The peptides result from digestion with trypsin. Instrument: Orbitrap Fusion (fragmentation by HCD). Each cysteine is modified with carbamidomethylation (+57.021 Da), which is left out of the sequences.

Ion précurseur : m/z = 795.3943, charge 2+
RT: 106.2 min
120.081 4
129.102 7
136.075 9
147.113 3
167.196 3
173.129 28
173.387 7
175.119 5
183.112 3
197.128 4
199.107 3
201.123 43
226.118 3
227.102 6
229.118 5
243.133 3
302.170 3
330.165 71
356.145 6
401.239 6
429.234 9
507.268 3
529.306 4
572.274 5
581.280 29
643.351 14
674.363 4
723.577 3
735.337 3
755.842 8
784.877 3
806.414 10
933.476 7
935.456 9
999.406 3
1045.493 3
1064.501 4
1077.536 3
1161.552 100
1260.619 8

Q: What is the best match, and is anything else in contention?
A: SLEVPEEYGGPGLSR
Confidence: confident
Runners-up: none

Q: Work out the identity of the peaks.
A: y1+ +R at 175.119; y5+ at 529.306; y7+ +GG at 643.351; y8+ +Y at 806.414; y9+ +E at 935.456; y10+ +E at 1064.501; y11+ +P at 1161.552; y11++ at 581.280; y12+ +V at 1260.619; b2+ +SL at 201.123; b3+ +E at 330.165; b4+ +V at 429.234; y11-H2O++ at 572.274; b2-H2O+ at 183.112; a2+ at 173.129; a3+ at 302.170; a4+ at 401.239; VP internal at 197.128; PE-CO internal at 199.107; PE internal at 227.102; EV internal at 229.118; LE internal at 243.133; PEE internal at 356.145; Imm-Y at 136.075

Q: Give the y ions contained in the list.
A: y1, y5, y7, y8, y9, y10, y11 and y12.

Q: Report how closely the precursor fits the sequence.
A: Theoretical m/z = 795.3939, thus error = +0.5 ppm.

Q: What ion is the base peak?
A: Ion y11+ is the peak at m/z 1161.552: the last 11 residues (PEEYGGPGLSR), charge 1+.

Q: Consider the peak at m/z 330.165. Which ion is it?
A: Assignment for m/z 330.165: b3+, i.e. the first 3 residues (SLE), charge 1+.